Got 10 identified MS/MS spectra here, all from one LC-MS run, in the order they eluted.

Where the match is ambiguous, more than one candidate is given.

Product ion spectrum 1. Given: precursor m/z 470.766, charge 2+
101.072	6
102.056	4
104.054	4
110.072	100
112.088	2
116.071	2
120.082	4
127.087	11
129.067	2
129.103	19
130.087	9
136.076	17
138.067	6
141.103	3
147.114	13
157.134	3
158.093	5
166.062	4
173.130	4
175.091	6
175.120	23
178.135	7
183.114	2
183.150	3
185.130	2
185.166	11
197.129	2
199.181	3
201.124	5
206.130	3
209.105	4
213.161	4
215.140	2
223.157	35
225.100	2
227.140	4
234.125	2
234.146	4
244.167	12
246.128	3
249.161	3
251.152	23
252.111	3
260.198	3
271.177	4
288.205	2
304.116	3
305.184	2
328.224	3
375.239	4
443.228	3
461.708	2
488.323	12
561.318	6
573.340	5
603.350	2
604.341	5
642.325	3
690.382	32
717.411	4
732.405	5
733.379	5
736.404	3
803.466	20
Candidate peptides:
1. HLSDTVLR | 99%
Modified residues: none
Formula: C40H69N13O13
Bond coverage: 6 of 7
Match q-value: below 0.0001
Measured neutral mass: 939.517 Da
Peak assignments: 110.07 imm. H, 112.09 imm. R-NH3, 158.09 y1-NH3, 173.13 internal LS-CO, 175.12 y1, 183.11 internal LS-H2O, 185.17 internal VL-CO, 201.12 internal LS, 213.16 internal VL, 223.16 a2, 251.15 b2, 271.18 y2-NH3, 288.21 y2, 304.12 internal SDT, 488.32 y4, 603.35 y5, 690.38 y6, 803.47 y7

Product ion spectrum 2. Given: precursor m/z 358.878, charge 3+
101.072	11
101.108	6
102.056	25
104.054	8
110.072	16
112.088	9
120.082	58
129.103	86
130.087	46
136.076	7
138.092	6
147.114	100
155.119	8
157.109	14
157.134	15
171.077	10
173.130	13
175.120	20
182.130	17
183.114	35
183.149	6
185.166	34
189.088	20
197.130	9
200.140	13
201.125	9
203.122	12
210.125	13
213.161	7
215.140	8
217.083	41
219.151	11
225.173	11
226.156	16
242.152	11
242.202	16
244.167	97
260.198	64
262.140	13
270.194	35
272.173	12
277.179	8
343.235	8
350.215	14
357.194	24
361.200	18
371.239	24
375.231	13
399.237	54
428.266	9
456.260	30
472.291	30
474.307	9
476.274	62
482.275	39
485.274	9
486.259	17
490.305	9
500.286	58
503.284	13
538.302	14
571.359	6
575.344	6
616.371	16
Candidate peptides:
1. RIETVSELK | 99%
Modified residues: none
Formula: C46H83N13O16
Bond coverage: 6 of 8
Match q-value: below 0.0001
Measured neutral mass: 1073.612 Da
Peak assignments: 101.11 imm. K, 102.06 imm. E, 112.09 imm. R-NH3, 129.10 y1-H2O, 130.09 y1-NH3, 147.11 y1, 242.20 a2, 260.20 y2, 270.19 b2, 371.24 a3, 399.24 b3, 472.29 a4, 476.27 y4, 482.28 b4-H2O, 500.29 b4, 575.34 y5

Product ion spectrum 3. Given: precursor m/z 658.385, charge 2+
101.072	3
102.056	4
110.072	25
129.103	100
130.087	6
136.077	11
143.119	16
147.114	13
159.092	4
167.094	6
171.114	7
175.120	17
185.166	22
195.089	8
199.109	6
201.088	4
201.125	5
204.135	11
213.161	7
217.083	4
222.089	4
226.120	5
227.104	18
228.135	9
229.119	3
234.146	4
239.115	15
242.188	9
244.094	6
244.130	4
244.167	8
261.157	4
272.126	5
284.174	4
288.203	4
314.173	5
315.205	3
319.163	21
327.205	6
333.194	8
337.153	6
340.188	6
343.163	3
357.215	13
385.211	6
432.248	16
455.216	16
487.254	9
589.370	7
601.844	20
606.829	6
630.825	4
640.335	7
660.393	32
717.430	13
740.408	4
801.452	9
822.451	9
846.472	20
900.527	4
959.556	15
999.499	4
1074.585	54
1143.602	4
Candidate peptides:
1. IKDIEQSTIIR | 99%
Modified residues: none
Formula: C57H102N16O19
Bond coverage: 8 of 10
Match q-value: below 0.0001
Measured neutral mass: 1314.755 Da
Peak assignments: 101.07 imm. Q, 102.06 imm. E, 175.12 y1, 242.19 b2, 288.20 y2, 340.19 b3-NH3, 357.22 b3, 589.37 y5, 601.84 y10²⁺, 717.43 y6, 846.47 y7, 959.56 y8, 1074.59 y9
Apparently also in the isolation window: AVGGEVGASSALAPK (2+, m/z 657.36): 147.11 y1, 171.11 b2, 228.14 b3, 244.17 y2, 315.21 y3, 801.45 y9, 1143.60 y13

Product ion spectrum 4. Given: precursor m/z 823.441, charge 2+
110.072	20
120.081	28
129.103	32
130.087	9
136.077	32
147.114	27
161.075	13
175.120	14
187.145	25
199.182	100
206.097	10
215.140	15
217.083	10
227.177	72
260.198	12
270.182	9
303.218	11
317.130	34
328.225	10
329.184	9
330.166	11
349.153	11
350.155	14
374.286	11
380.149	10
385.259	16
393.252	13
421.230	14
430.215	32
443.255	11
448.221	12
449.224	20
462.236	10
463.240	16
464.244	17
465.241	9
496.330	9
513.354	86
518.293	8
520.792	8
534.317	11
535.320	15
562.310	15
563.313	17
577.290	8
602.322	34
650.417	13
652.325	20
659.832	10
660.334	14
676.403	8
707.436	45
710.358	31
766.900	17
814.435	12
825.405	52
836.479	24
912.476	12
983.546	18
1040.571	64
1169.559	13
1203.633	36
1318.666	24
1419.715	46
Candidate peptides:
1. ILTDYGFEGHPLRK | 99%
Modified residues: none
Formula: C76H116N20O21
Bond coverage: 12 of 13
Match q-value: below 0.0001
Measured neutral mass: 1644.867 Da
Peak assignments: 110.07 imm. H, 120.08 imm. F, 129.10 y1-H2O, 130.09 y1-NH3, 136.08 imm. Y, 147.11 y1, 187.15 internal LT-CO, 199.18 a2, 215.14 internal LT, 217.08 internal TD, 227.18 b2, 303.22 y2, 328.23 b3, 330.17 internal LTD, 380.15 internal TDY, 443.26 b4, 496.33 y4-NH3, 513.35 y4, 520.79 y9²⁺, 602.32 y10²⁺, 650.42 y5, 659.83 y11²⁺, 660.33 y11²⁺ iso1, 707.44 y6, 710.36 y12²⁺, 766.90 y13²⁺, 814.44 p-H2O²⁺, 836.48 y7, 983.55 y8, 1040.57 y9, 1203.63 y10, 1318.67 y11, 1419.72 y12

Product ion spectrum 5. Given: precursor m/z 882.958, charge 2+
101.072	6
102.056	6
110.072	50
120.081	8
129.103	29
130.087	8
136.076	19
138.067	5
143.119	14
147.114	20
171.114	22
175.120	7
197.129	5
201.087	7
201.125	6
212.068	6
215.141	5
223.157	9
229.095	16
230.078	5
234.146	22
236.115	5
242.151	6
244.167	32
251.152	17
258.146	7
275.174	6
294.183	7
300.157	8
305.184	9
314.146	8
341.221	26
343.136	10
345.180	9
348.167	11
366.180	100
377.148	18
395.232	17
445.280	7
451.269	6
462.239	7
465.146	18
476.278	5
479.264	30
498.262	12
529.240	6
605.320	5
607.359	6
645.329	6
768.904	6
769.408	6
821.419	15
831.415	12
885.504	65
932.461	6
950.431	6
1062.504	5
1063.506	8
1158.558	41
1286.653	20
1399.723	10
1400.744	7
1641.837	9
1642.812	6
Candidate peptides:
1. DLHIKPETPEELESK | 99%
Modified residues: none
Formula: C77H125N19O28
Bond coverage: 10 of 14
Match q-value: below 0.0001
Measured neutral mass: 1763.901 Da
Peak assignments: 102.06 imm. E, 110.07 imm. H, 129.10 y1-H2O, 130.09 y1-NH3, 147.11 y1, 201.13 a2, 223.16 internal LH-CO, 234.15 y2, 251.15 internal LH, 345.18 y3-H2O, 348.17 b3-H2O, 366.18 b3, 451.27 a4, 476.28 y4, 479.26 b4, 605.32 y5, 607.36 b5, 645.33 b11²⁺, 768.90 y13²⁺, 769.41 y13²⁺ iso1, 831.42 y7, 932.46 y8, 1158.56 y10, 1286.65 y11

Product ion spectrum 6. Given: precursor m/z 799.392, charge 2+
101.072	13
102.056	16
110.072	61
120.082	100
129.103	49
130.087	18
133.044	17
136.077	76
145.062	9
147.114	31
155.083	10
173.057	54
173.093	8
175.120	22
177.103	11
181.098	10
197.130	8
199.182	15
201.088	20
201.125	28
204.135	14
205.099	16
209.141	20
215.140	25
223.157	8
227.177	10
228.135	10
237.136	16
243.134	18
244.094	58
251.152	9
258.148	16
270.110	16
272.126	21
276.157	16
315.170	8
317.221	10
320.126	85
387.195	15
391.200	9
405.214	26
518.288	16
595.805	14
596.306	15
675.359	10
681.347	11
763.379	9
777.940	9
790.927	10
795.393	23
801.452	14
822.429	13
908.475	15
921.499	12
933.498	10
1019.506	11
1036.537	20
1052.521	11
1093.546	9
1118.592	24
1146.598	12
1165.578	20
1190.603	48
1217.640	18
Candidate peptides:
1. FGDIEQINYLEEK | 99%
Modified residues: none
Formula: C72H108N16O25
Bond coverage: 10 of 12
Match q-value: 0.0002
Measured neutral mass: 1596.769 Da
Peak assignments: 101.07 imm. Q, 102.06 imm. E, 120.08 imm. F, 129.10 y1-H2O, 130.09 y1-NH3, 136.08 imm. Y, 147.11 y1, 177.10 a2, 205.10 b2, 258.15 y2-H2O, 276.16 y2, 320.13 b3, 391.20 internal INY, 518.29 y4, 681.35 y5, 795.39 y6, 908.48 y7, 1019.51 y8-NH3, 1036.54 y8, 1165.58 y9

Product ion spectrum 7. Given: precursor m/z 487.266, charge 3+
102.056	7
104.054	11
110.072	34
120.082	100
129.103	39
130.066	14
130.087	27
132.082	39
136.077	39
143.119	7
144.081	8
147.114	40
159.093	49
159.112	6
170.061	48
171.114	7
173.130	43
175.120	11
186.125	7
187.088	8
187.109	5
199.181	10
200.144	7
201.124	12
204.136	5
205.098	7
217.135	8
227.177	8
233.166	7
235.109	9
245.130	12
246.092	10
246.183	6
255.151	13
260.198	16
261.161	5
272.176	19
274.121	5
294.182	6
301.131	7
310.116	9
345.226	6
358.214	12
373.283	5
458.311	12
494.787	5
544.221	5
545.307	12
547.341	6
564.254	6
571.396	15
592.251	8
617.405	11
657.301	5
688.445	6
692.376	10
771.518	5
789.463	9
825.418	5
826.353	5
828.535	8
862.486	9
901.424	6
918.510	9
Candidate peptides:
1. WIGDHYAPFLLK | 99%
Modified residues: none
Formula: C73H102N16O16
Bond coverage: 6 of 11
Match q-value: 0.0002
Measured neutral mass: 1458.776 Da
Peak assignments: 110.07 imm. H, 120.08 imm. F, 129.10 y1-H2O, 130.09 y1-NH3, 136.08 imm. Y, 147.11 y1, 159.09 imm. W, 260.20 y2, 272.18 a2, 310.12 internal GDH, 358.21 internal PFL, 373.28 y3, 494.79 y8²⁺, 617.41 y5, 688.45 y6

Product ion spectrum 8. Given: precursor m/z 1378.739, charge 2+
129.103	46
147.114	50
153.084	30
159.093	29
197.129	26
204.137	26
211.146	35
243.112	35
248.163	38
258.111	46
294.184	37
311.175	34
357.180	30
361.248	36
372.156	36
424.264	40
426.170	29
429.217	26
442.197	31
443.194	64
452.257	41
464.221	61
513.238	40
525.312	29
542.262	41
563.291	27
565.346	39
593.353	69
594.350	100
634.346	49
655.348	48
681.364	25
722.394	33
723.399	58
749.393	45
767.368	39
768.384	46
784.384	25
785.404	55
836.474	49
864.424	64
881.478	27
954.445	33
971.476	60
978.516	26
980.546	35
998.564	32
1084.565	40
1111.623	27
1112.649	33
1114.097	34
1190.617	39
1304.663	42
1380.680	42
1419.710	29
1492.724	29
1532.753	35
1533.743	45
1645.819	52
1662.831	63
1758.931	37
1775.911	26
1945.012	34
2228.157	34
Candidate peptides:
1. LPVNTSSLSVLLNNNGGVIDDC[Carbamidomethyl]IITK | 99%
Modified residues: carbamidomethylation on C22
Formula: C118H202N32O41S
Bond coverage: 14 of 25
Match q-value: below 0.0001
Measured neutral mass: 2755.463 Da
Peak assignments: 129.10 y1-H2O, 147.11 y1, 211.15 b2, 248.16 y2, 311.18 internal PVN, 361.25 y3, 424.26 b4, 525.31 b5, 681.36 b7-H2O, 749.39 y6, 864.42 y7, 881.48 b9-H2O, 980.55 b10-H2O, 998.56 b10, 1190.62 y11, 1304.66 y12, 1532.75 y14, 1645.82 y15, 1758.93 y16, 1945.01 y18

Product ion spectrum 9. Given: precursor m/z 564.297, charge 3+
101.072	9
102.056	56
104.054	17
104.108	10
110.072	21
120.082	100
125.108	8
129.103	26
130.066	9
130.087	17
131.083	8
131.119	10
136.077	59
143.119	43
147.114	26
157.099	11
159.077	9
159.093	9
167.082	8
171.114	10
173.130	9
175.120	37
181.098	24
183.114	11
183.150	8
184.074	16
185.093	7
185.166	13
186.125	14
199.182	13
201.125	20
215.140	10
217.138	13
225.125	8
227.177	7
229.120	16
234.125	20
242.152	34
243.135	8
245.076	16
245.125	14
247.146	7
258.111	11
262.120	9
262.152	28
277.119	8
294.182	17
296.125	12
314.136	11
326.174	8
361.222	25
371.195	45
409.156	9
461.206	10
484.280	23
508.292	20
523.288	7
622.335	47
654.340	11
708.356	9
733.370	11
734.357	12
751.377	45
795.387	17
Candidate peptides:
1. IQEIIDEVENFVSR | 99%
Modified residues: none
Formula: C74H119N19O26
Bond coverage: 9 of 13
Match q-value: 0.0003
Measured neutral mass: 1689.869 Da
Peak assignments: 101.07 imm. Q, 102.06 imm. E, 120.08 imm. F, 175.12 y1, 225.13 b2-NH3, 242.15 b2, 245.13 y2-NH3, 262.15 y2, 361.22 y3, 371.20 b3, 484.28 b4, 508.29 y4, 622.34 y5, 733.37 y6-H2O, 734.36 y6-NH3, 751.38 y6

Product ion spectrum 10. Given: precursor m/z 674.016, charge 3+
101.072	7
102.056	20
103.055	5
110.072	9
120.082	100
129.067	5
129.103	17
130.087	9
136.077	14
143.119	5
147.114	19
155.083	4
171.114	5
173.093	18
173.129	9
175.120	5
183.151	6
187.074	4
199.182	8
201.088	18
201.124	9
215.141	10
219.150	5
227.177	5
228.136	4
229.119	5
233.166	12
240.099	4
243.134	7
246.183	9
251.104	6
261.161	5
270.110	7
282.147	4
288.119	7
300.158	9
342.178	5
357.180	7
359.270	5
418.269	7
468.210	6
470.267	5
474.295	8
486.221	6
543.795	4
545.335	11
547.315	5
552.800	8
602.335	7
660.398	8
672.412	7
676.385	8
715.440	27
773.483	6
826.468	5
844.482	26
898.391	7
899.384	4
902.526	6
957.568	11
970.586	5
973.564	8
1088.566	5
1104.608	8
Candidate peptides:
1. AESLNGNETFIEGLADLVK | 99%
Modified residues: none
Formula: C88H142N22O32
Bond coverage: 10 of 18
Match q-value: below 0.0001
Measured neutral mass: 2019.026 Da
Peak assignments: 102.06 imm. E, 120.08 imm. F, 129.10 y1-H2O, 130.09 y1-NH3, 143.12 internal GL-CO, 147.11 y1, 171.11 internal GL, 173.09 a2, 173.13 internal SL-CO, 187.07 internal EG, 201.09 b2, 201.12 internal SL, 215.14 internal IE-CO, 228.14 internal LN, 229.12 internal DL, 233.17 internal FI-CO, 243.13 internal IE, 246.18 y2, 261.16 internal FI, 270.11 b3-H2O, 282.15 internal IEG-H2O, 288.12 b3, 300.16 internal IEG, 357.18 internal GLAD, 359.27 y3, 474.30 y4, 545.34 y5, 715.44 y7, 826.47 y8-H2O, 844.48 y8, 898.39 b9-H2O, 899.38 b9-NH3, 957.57 y9
Apparently also in the isolation window: KPIHAEPPSFVEQSTAAEILETGIK (4+, m/z 673.86): 418.27 y4, 547.32 y5, 660.40 y6, 676.39 b6, 773.48 y7, 902.53 y8, 973.56 y9

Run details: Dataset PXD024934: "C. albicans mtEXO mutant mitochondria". Species of origin: Candida albicans. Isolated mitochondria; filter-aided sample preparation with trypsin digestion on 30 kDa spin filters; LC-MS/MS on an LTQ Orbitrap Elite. Sample conditions: material: isolated mitochondria; extract: FASP trypsin digest. Protein digestion was performed with trypsin. Instrument: LTQ Orbitrap Elite; fragmentation: HCD.